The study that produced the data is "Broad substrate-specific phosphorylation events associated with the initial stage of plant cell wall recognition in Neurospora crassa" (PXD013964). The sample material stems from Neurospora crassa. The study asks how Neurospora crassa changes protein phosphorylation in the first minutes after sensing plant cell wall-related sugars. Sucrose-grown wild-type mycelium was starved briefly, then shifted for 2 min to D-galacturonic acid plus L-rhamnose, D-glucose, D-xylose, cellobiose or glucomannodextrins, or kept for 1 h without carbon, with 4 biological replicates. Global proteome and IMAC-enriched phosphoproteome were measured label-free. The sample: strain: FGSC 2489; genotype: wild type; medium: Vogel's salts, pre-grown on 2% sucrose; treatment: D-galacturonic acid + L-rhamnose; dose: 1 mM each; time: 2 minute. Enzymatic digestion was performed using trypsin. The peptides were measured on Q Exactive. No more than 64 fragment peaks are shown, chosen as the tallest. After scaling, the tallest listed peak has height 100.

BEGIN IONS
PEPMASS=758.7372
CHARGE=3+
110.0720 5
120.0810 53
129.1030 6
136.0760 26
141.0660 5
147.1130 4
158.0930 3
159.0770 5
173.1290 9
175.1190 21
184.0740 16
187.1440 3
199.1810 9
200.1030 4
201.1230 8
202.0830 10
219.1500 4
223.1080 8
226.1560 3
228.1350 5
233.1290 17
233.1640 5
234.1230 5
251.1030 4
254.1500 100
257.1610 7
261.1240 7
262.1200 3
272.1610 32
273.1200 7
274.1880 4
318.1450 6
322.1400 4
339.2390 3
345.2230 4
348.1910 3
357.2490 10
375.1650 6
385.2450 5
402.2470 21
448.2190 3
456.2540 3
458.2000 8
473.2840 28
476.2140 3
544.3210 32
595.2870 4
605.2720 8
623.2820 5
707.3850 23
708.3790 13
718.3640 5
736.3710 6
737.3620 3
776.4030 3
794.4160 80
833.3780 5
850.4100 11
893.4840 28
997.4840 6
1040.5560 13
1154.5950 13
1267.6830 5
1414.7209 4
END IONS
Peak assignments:
120.08 → imm(F)
136.08 → imm(Y)
141.07 → b2-H2O
158.09 → y1-NH3
159.08 → b2
175.12 → y1
200.10 → internal AAG
223.11 → internal SY-CO
228.14 → internal LN
233.13 → internal PY-CO
234.12 → internal NF-CO
251.10 → internal SY
254.15 → b3-H2O
257.16 → y2-NH3
261.12 → internal PY
262.12 → internal NF
272.16 → b3
274.19 → y2
318.15 → internal PYG
322.14 → internal SYA
345.22 → y3
357.25 → a4
375.17 → internal PYGG
385.25 → b4
402.25 → y4
448.22 → internal NFVS
456.25 → y5-NH3
473.28 → y5
476.21 → internal PYGGT
544.32 → y6
623.28 → internal PYGGTF
707.39 → y7
776.40 → y8-H2O
794.42 → y8
893.48 → y9
1040.56 → y10
1154.60 → y11
1267.68 → y12
Candidate: GTLIPYGGTFLNFVSYAAGAVR
Match probability: 0.99
Mods: none
Calculated monoisotopic mass: 2273.1845 Da
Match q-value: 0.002
Organism: Neurospora crassa
Order not shown by the fragments: G1-T2, P5-F10